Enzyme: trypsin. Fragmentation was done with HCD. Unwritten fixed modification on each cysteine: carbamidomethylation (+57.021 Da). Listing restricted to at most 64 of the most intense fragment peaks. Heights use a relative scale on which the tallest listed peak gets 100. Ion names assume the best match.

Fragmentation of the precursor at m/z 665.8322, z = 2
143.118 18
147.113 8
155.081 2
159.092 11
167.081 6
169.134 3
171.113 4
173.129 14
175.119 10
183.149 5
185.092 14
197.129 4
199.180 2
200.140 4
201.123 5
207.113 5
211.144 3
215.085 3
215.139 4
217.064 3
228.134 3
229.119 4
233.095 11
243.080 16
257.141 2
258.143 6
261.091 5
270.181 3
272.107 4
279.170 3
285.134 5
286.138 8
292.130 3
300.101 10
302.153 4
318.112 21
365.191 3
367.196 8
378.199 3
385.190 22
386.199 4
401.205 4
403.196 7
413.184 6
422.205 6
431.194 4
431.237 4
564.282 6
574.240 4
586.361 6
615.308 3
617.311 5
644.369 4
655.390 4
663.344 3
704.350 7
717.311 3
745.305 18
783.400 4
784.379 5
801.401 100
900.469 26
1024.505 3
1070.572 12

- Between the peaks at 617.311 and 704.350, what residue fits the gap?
  Delta = 87.039; match: serine (S) (residue mass 87.032).

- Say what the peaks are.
  GI-CO internal (143.118), imm. W (159.092), PS-H2O internal (167.081), VP-CO internal (169.134), GI internal (171.113), y1 (175.119), PS internal (185.092), VP internal (197.129), a2 (233.095), b2-H2O (243.080), b2 (261.091), GIV internal (270.181), b3-H2O (300.101), MGI internal (302.153), b3 (318.112), y8²⁺ (401.205), b4-H2O (413.184), b4 (431.194), y5 (431.237), y6 (617.311), y7 (704.350), y8-H2O (783.400), y8-NH3 (784.379), y8 (801.401), y9 (900.469), y11 (1070.572)

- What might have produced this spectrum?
  EMGIVPSWGGAAR - firm

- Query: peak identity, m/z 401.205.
  m/z 401.205, ion y8²⁺, the last 8 residues (PSWGGAAR), charge 2+.

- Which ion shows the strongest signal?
  Peak at m/z 801.401, assigned y8: the last 8 residues (PSWGGAAR), charge 1+.